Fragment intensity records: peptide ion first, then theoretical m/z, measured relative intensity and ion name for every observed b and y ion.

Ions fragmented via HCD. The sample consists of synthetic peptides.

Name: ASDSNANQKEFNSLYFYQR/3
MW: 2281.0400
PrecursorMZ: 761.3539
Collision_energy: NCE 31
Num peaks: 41
159.0764 21 b2
175.1190 15 y1
274.1034 9 b3
303.1775 11 y2
307.1583 2 y4^2
361.1354 8 b4
388.6899 4 y5^2
445.2320 1 y6^2
458.7096 1 b9^2
466.2408 36 y3
475.1783 8 b5
523.2309 3 b10^2
546.2155 8 b6
596.7651 2 b11^2
613.3093 67 y4
653.7866 2 b12^2
660.2584 2 b7
697.3026 5 b13^2
747.8724 6 y11^2
753.8446 1 b14^2
776.3726 100 y5
788.3170 4 b8
811.9017 2 y12^2
868.9232 7 y13^2
889.4567 22 y6
904.4418 7 y14^2
961.4632 6 y15^2
976.4887 24 y7
1004.9792 6 y16^2
1045.4545 7 b10
1054.4714 5 b18^2
1062.4927 7 y17^2
1090.5316 17 y8
1106.0087 2 y18^2
1192.5229 3 b11
1237.6000 10 y9
1306.5658 1 b12
1366.6426 10 y10
1393.5979 1 b13
1494.7375 3 y11
1622.7961 1 y12

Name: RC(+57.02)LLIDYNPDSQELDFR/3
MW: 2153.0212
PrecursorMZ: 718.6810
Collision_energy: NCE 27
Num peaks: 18
175.1190 4 y1
272.1572 4 b4^2
322.1874 46 y2
430.2231 7 b3
437.2143 5 y3
543.3072 30 b4
550.2984 11 y4
553.7593 77 y9^2
610.7808 3 y10^2
656.3912 35 b5
679.3409 23 y5
771.4182 100 b6
807.3995 5 y6
894.4316 39 y7
934.4815 43 b7
1009.4585 24 y8
1048.5244 74 b8
1106.5112 98 y9

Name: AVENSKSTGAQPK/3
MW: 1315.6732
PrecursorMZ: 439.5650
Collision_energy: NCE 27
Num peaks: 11
147.1128 21 y1
171.1128 34 b2
244.1656 45 y2
452.2484 7 y9^2
500.2827 9 y5
509.2698 23 y10^2
573.7911 100 y11^2
601.3304 11 y6
623.3253 21 y12^2
688.3624 26 y7
903.4894 11 y9

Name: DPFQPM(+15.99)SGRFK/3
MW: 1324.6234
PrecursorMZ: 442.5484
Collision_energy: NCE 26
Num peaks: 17
147.1128 2 y1
213.0870 11 b2
294.1812 1 y2
297.6715 1 y5^2
360.1554 6 b3
371.1892 2 y6^2
419.7156 100 y7^2
450.2823 1 y3
483.7449 8 y8^2
488.2140 7 b4
507.3038 2 y4
557.2791 31 y9^2
585.2667 2 b5
594.3358 12 y5
605.8055 5 y10^2
741.3712 2 y6
838.4240 16 y7

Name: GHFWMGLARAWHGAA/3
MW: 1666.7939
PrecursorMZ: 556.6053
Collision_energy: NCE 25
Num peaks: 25
161.0921 2 y2
195.0876 87 b2
218.1135 6 y3
342.1561 25 b3
355.1725 9 y4
420.2172 2 y8^2
476.7592 1 y9^2
505.2700 6 y10^2
528.2354 2 b4
528.7634 1 b9^2
541.2518 4 y5
564.2820 2 b10^2
570.7902 13 y11^2
612.2889 2 y6
657.3217 14 b11^2
663.8298 48 y12^2
716.2973 2 b6
725.8511 9 b12^2
737.3641 100 y13^2
754.3619 3 b13^2
768.3900 2 y7
839.4271 3 y8
1009.5327 7 y10
1140.5731 4 y11
1313.6360 1 b11

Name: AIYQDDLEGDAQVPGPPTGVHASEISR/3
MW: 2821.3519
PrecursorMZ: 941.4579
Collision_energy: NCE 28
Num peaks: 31
175.1190 4 y1
185.1284 6 b2
348.1918 2 b3
476.2504 2 b4
504.2776 2 y4
577.3016 4 y11^2
625.8280 33 y12^2
654.3387 8 y13^2
662.3468 4 y6
702.8651 100 y14^2
706.3043 2 b6
752.3994 13 y15^2
799.4057 7 y7
816.4286 3 y16^2
819.3883 3 b7
851.9472 5 y17^2
898.4741 3 y8
909.4607 4 y18^2
937.9714 10 y19^2
948.4309 4 b8
955.4955 3 y9
1002.4927 6 y20^2
1116.5482 3 y22^2
1153.5961 4 y11
1174.0616 7 y23^2
1238.0909 4 y24^2
1250.6488 4 y12
1307.6703 3 y13
1319.6227 6 y25^2
1404.7230 25 y14
1418.6434 5 b13